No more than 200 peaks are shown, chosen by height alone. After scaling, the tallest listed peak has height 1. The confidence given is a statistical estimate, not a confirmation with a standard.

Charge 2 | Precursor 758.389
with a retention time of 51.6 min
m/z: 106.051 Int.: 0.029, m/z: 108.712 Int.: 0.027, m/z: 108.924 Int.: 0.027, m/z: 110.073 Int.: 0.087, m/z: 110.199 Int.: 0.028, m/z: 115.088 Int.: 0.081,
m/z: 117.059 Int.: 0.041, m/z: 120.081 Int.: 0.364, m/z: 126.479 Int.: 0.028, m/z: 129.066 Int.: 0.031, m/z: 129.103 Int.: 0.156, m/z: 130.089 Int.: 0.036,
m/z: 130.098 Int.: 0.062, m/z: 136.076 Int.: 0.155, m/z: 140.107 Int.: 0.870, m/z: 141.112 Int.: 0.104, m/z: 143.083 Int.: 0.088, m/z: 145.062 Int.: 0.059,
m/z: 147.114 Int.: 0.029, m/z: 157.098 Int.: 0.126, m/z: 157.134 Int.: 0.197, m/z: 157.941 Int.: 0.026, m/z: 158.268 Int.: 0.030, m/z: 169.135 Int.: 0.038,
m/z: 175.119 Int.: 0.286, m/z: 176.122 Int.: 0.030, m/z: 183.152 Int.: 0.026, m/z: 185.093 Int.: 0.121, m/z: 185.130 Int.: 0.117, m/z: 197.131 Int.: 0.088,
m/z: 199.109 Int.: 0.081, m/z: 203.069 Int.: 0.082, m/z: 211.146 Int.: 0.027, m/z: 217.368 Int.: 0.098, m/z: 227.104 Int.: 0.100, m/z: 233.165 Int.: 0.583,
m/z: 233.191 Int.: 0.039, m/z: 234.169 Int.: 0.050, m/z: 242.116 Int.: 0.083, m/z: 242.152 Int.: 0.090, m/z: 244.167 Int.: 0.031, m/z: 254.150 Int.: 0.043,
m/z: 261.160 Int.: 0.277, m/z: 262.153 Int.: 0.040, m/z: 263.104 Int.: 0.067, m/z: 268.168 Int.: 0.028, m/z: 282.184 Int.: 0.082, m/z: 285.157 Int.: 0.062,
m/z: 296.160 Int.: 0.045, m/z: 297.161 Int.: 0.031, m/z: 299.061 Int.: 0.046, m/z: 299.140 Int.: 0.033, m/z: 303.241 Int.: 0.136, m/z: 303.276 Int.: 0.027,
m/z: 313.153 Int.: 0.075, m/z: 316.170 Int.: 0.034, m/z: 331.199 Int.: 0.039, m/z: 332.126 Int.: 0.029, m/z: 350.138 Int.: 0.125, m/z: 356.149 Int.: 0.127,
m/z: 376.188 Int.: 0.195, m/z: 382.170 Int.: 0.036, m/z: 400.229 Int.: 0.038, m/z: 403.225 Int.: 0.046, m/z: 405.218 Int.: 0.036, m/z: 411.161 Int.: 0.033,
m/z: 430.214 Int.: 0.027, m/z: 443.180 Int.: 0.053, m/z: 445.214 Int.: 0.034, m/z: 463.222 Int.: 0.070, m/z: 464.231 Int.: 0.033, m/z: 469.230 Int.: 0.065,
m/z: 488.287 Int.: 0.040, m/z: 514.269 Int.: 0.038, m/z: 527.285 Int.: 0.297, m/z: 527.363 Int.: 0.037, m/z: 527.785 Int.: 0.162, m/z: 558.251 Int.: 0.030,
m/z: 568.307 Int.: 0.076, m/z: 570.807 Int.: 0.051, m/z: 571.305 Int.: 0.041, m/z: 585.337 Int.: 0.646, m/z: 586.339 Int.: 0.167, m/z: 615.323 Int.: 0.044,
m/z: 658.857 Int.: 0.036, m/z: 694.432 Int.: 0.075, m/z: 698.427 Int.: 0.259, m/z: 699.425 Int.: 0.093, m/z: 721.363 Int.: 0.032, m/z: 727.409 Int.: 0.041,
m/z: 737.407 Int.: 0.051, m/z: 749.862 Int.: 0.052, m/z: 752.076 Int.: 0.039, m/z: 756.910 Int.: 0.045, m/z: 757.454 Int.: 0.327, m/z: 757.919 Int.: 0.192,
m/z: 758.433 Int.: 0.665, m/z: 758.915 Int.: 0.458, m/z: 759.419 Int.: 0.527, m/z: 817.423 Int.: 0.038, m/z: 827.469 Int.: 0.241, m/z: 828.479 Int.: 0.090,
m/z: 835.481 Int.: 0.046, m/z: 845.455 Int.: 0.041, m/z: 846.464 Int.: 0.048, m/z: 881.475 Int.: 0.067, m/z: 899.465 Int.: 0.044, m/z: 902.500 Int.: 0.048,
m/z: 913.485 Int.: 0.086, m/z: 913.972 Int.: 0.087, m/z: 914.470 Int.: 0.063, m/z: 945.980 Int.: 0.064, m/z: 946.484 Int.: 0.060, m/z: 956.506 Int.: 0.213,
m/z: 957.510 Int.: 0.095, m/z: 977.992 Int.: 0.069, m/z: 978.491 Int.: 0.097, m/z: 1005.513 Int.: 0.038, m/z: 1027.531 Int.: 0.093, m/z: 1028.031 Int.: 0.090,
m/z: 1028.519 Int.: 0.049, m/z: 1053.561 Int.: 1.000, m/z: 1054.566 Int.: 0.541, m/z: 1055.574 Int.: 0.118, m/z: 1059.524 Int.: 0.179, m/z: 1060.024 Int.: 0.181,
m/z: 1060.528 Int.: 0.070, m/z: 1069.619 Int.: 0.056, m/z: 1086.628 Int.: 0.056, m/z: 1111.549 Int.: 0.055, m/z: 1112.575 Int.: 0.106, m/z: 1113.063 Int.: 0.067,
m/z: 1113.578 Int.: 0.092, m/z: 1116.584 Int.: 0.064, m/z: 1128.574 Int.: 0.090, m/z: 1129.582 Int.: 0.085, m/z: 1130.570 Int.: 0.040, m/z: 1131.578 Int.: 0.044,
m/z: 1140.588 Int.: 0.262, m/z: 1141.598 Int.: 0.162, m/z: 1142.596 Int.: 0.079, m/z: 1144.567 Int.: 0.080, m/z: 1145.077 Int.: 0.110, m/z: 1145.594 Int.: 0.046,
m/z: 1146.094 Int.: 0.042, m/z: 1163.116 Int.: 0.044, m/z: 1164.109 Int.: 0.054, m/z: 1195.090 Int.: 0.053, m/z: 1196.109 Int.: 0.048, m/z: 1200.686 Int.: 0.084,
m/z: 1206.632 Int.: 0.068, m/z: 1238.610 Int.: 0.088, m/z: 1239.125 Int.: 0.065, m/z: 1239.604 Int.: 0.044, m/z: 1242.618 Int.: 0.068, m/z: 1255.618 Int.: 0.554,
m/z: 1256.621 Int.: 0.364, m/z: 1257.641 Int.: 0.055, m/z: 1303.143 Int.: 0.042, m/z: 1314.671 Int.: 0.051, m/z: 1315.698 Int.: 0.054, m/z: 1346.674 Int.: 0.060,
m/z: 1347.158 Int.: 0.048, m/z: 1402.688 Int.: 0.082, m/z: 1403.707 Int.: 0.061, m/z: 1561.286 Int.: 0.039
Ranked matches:
1. IFDSPEELPK(+56.03)ER (90%)
Modifications: propionylation on K10
Chemical formula: C68H106N16O23
Intensity explained: 46%
Bonds covered: 10 of 11
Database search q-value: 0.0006
Protein match: Nuclear pore complex protein Nup214 (NUP214, P35658)
Taxon: Homo sapiens
Residues the ladder does not order: K10-E11
Peak annotations:
1053.561: y8
585.337: y4
233.165: a2
1255.618: y10
1054.566: y8 M+1
120.081: Imm-F
1256.621: y10 M+1
527.285: y8²⁺
175.119: y1
261.160: b2
1140.588: y9
698.427: y5
827.469: y6
956.506: y7
376.188: b3
586.339: y4 M+1
527.785: y8²⁺ M+1
1141.598: y9 M+1
356.149: int PEE
157.098: int SP-CO
350.138: int FDS
185.093: int SP
1055.574: y8 M+2
227.104: int PE
957.510: y7 M+1
699.425: y5 M+1
828.479: y6 M+1
1402.688: y11
282.184: int PK(+56.03)
203.069: int DS
199.109: int PE-CO
1142.596: y9 M+2
568.307: y4-NH3
463.222: b4
263.104: int FD
469.230: int PEEL
443.180: int SPEE
570.807: y9²⁺
234.169: a2 M+1
571.305: y9²⁺ M+1
488.287: y3
445.214: b4-H2O
176.122: y1 M+1
332.126: int FDS-H2O
211.146: int LP
183.152: int LP-CO

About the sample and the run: Organism: Homo sapiens. Recorded for this sample: strain: U2OS; material: cells (histone gel bands from total extract). The protease here was trypsin. How were the spectra acquired? On Q Exactive HF, using HCD.